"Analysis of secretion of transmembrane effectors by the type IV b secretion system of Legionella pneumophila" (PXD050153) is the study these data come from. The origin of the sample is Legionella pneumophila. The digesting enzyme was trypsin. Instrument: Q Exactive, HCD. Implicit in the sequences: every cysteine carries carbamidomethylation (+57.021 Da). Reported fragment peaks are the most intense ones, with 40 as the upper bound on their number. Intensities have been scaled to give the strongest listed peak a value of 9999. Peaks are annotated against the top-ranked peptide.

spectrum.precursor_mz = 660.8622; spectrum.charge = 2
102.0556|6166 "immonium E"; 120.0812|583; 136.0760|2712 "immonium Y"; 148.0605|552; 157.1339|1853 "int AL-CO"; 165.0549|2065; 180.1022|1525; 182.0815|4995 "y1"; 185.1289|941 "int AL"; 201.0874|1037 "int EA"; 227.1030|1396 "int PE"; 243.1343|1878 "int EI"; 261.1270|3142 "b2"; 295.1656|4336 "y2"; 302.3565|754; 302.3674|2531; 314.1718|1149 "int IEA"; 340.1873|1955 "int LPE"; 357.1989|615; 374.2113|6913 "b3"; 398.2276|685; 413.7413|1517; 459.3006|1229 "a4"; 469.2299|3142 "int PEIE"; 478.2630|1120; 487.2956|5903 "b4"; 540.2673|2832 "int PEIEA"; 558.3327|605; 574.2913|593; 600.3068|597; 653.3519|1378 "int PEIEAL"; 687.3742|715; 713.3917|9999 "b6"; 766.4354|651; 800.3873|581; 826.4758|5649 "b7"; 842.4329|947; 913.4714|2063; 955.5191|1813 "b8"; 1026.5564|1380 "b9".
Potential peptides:
  LM(+15.99)LLPEIEALY (firm, 99%)
Elemental formula: C62H101N11O18S
Error: +3.9 ppm
Intensity explained: 79%
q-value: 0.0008